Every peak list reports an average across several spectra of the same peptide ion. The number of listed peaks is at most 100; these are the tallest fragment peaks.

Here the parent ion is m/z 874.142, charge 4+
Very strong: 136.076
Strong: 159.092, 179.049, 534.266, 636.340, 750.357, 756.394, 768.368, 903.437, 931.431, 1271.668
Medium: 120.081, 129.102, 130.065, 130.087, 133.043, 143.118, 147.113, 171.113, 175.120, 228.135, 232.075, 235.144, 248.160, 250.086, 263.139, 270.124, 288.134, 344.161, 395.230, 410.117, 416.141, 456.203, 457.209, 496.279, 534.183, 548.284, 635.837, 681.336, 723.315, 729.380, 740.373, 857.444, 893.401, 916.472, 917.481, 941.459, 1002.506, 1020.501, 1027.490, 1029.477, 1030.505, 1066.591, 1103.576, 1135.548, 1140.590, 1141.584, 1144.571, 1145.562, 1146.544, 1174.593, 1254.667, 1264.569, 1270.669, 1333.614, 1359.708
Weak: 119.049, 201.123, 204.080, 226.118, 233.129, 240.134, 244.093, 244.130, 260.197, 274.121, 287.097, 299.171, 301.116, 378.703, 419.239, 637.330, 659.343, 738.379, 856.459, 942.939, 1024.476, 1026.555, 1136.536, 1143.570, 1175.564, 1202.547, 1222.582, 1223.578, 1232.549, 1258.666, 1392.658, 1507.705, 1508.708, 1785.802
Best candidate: RYVDFSYVDGN[Deamidated]EYVFMDKEDYTPYTFTK (almost certain, 99%)
Chemical formula: C162H221N33O52S; Calculated mass: 3492.5384 Da; Explained intensity: 53%; Bonds covered: 22 of 27; From protein: Elongation factor P-like protein (yeiP, P0A6N8); Location: 70-97; Order taken from the database: R1-V3, D9-G10, N11-E12, F15-M16
Explained peaks:
- y1, 147.11
- y2, 248.16
- y3, 395.23
- y4, 496.28
- y5, 659.34
- y6, 756.39
- y6²⁺, 378.70
- y7, 857.44
- y8, 1020.50
- y9, 1135.55
- y10, 1264.57
- y11, 1392.66
- y12, 1507.71
- y14, 1785.80
- y14²⁺, 893.40
- y15²⁺, 942.94
- y16²⁺, 1024.48
- y20²⁺, 1232.55
- b3, 419.24
- b4, 534.27
- b5, 681.34
- b6, 768.37
- b7, 931.43
- b8, 1030.51
- b10, 1202.55
- y1-H2O, 129.10
- y1-NH3, 130.09
- y4-NH3²⁺, 240.13
- y6-H2O, 738.38
- y8-H2O, 1002.51
- b3-H2O²⁺, 201.12
- b6-H2O, 750.36
- b7-H2O²⁺, 457.21
- a6, 740.37
- a7, 903.44
- internal-YV-CO, 235.14
- internal-DK, 244.13
- internal-YV, 263.14
- Imm-F, 120.08
- Imm-Y, 136.08
- y9 isotope, 1136.54
- y12 isotope, 1508.71

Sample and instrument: Source species: Escherichia coli. The experiment used HCD for fragmentation.